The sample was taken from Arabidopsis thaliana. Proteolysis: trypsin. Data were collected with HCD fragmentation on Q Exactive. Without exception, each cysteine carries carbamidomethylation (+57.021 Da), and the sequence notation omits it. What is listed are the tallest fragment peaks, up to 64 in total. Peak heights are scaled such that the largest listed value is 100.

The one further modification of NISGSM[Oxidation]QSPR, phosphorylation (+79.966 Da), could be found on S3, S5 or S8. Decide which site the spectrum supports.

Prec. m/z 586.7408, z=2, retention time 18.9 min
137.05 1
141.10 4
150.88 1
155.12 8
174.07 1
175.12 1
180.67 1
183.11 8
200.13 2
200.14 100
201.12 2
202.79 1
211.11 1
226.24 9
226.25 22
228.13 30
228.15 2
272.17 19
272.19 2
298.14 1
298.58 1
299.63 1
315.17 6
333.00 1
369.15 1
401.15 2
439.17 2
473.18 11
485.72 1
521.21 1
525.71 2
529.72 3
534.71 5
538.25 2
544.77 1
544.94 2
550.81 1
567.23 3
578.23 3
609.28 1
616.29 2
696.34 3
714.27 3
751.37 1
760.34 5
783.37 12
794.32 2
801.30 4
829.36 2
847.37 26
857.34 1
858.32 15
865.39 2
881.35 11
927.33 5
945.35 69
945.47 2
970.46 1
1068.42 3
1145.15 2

Site: S8. Peptide: NISGSM[Oxidation]QS[Phospho]PR. The modification must be on S8, not on S5, to fit y3 at 439.17, y4 at 567.23 and y5 at 714.27. Looking at b3 at 315.17, y6 at 801.30 and y7 at 858.32, the match is with S8, not with S3.

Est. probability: 99%
Labelled peaks: 175.12: y1 | 272.17: y2 | 439.17: y3 | 567.23: y4 | 714.27: y5 | 801.30: y6 | 401.15: y6^2 | 858.32: y7 | 945.35: y8 | 473.18: y8^2 | 529.72: y9^2 | 228.13: b2 | 315.17: b3 | 616.29: y5-H3PO4 | 369.15: y6-CH4SO^2 | 760.34: y7-H3PO4 | 794.32: y7-CH4SO | 847.37: y8-H3PO4 | 881.35: y8-CH4SO | 927.33: y8-H2O | 211.11: b2-NH3 | 298.14: b3-NH3 | 200.14: a2 | 578.23: parent-NH3^2 | 183.11: internal IS-H2O | 201.12: internal IS